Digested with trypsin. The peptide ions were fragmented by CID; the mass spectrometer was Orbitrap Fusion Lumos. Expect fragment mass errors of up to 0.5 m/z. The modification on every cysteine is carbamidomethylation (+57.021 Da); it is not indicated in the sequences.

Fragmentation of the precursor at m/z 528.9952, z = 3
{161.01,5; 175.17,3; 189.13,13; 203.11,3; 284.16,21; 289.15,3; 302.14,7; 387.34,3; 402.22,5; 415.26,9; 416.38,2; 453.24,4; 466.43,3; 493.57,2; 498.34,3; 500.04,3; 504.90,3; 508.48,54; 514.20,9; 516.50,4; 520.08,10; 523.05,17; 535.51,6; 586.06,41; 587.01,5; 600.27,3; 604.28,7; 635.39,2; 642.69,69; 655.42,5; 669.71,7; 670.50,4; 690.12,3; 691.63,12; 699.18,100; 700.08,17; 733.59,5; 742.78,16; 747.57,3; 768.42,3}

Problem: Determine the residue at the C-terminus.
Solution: K = lysine.

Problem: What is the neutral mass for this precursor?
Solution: It is 1583.964 Da, since (m/z − 1.00728) × 3 gives that value.

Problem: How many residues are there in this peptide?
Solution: 15 residues in total.

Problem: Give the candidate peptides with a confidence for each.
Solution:
* TSLLTALATLVRPTK - near certain, 99%

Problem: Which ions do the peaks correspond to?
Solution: 699.18 is y13++, 642.69 is y12++, 586.06 is y11++, 284.16 is b3-H2O+, 523.05 is precursor-H2O+++, 742.78 is y14++, 189.13 is b2+, 415.26 is b4+, 302.14 is b3+, 535.51 is y10++, 161.01 is a2+, 600.27 is y5+, 500.04 is y9++, 498.34 is b5-H2O+, 416.38 is b4+ M+1

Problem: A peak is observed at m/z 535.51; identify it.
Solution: The ion y10++ accounts for m/z 535.51: the last 10 residues (ALATLVRPTK), charge 2+.

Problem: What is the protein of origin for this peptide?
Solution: Multidrug ABC transporter ATPase (L860_14290, A0A9X5R209), residues 42 to 56; it is shared, with other genes numbering 2.

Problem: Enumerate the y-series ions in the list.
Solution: y5, y9, y10, y11, y12, y13 and y14.

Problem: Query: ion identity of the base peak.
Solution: m/z 699.18 represents y13++, namely the last 13 residues (LLTALATLVRPTK), charge 2+.